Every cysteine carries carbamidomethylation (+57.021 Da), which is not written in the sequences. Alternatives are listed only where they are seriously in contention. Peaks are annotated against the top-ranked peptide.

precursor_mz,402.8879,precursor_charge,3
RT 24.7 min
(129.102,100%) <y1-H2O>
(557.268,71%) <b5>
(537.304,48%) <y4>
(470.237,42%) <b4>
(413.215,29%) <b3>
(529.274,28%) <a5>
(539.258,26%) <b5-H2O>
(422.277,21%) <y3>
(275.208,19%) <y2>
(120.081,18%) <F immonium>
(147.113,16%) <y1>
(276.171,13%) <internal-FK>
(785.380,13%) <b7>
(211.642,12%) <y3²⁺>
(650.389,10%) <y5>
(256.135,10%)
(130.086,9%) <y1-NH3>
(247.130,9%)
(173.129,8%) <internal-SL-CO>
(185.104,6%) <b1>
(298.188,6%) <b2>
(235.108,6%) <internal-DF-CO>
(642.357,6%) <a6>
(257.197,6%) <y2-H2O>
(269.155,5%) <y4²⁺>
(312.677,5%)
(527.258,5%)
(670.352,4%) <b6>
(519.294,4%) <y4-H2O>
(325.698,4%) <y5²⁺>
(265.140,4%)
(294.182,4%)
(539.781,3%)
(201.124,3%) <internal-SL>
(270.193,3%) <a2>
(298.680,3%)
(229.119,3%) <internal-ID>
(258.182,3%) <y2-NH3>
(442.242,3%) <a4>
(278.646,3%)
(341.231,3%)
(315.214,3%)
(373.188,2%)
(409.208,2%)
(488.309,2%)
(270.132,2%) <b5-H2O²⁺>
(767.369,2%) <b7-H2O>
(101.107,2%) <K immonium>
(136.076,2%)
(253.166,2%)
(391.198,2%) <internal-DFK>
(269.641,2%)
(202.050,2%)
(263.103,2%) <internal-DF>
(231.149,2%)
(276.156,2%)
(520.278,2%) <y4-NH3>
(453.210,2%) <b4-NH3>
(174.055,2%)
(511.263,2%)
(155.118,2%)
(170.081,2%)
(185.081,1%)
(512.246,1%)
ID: [Formyl]-RIDGSLDFKK
Posterior probability: 90%
Modifications: formylation on the N-terminus
Precursor error: +1.2 ppm
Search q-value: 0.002
Protein match: Fibrinogen gamma chain (Fgg, Q8VCM7)
Residues: 222-231
Organism: Mus musculus

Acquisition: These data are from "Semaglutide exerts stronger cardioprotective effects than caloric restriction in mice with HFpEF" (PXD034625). Sample source (organism): Mus musculus. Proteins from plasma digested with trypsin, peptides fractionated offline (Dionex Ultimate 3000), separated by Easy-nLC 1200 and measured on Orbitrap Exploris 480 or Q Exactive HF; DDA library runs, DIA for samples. Conditions of this sample: material: blood plasma. Digestion was done with trypsin. For these spectra the fragmentation method was HCD.